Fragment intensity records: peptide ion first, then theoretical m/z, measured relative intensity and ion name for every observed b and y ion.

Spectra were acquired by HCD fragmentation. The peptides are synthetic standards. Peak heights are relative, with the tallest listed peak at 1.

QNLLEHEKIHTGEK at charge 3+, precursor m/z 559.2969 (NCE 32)
    147.113 / 0.264 <y(1)>
    243.109 / 0.094 <b(2)>
    276.155 / 0.034 <y(2)>
    286.145 / 0.050 <y(5)^2>
    333.177 / 0.090 <y(3)>
    406.735 / 0.057 <y(7)^2>
    434.225 / 0.203 <y(4)>
    471.256 / 0.073 <y(8)^2>
    539.786 / 0.404 <y(9)^2>
    553.304 / 1.000 <b(9)^2>
    571.283 / 0.223 <y(5)>
    604.307 / 0.316 <y(10)^2>
    660.849 / 0.355 <y(11)^2>
    684.367 / 0.173 <y(6)>
    717.391 / 0.338 <y(12)^2>
    735.378 / 0.029 <b(6)>
    765.389 / 0.065 <b(13)^2>
    774.412 / 0.135 <y(13)^2>
    812.462 / 0.174 <y(7)>
    941.505 / 0.122 <y(8)>

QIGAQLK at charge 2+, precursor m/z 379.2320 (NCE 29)
    147.113 / 0.603 <y(1)>
    242.150 / 0.160 <b(2)>
    260.197 / 0.362 <y(2)>
    388.255 / 0.115 <y(3)>
    459.293 / 0.154 <y(4)>
    516.314 / 1.000 <y(5)>

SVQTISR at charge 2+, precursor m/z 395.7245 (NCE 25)
    175.119 / 0.066 <y(1)>
    187.108 / 0.286 <b(2)>
    262.151 / 0.144 <y(2)>
    302.674 / 0.112 <y(5)^2>
    315.166 / 0.061 <b(3)>
    352.208 / 0.016 <y(6)^2>
    375.235 / 0.136 <y(3)>
    476.283 / 0.412 <y(4)>
    529.298 / 0.013 <b(5)>
    604.341 / 1.000 <y(5)>

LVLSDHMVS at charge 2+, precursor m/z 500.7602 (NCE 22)
    106.050 / 0.006 <y(1)>
    205.118 / 0.022 <y(2)>
    213.160 / 0.587 <b(2)>
    326.244 / 0.053 <b(3)>
    336.159 / 0.002 <y(3)>
    394.684 / 0.103 <y(7)^2>
    398.705 / 0.077 <b(7)^2>
    413.276 / 0.008 <b(4)>
    444.218 / 0.015 <y(8)^2>
    448.239 / 0.110 <b(8)^2>
    473.218 / 0.012 <y(4)>
    588.245 / 0.026 <y(5)>
    665.362 / 0.013 <b(6)>
    675.277 / 0.194 <y(6)>
    788.361 / 1.000 <y(7)>
    796.402 / 0.093 <b(7)>
    887.429 / 0.063 <y(8)>
    895.471 / 0.082 <b(8)>

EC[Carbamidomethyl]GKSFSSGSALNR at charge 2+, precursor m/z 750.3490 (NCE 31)
    175.119 / 0.110 <y(1)>
    289.162 / 0.068 <y(2)>
    290.081 / 0.181 <b(2)>
    347.102 / 0.047 <b(3)>
    402.246 / 0.051 <y(3)>
    473.283 / 0.055 <y(4)>
    475.197 / 0.047 <b(4)>
    514.211 / 0.008 <b(10)^2>
    560.315 / 0.055 <y(5)>
    562.229 / 0.096 <b(5)>
    577.302 / 0.137 <y(11)^2>
    605.812 / 0.238 <y(12)^2>
    617.337 / 0.184 <y(6)>
    663.293 / 0.034 <b(13)^2>
    685.828 / 0.229 <y(13)^2>
    704.369 / 0.288 <y(7)>
    709.297 / 0.055 <b(6)>
    791.401 / 0.576 <y(8)>
    796.329 / 0.021 <b(7)>
    883.361 / 0.009 <b(8)>
    938.469 / 0.484 <y(9)>
    1025.501 / 1.000 <y(10)>
    1027.415 / 0.009 <b(10)>
    1153.596 / 0.050 <y(11)>
    1210.617 / 0.195 <y(12)>
    1325.579 / 0.008 <b(13)>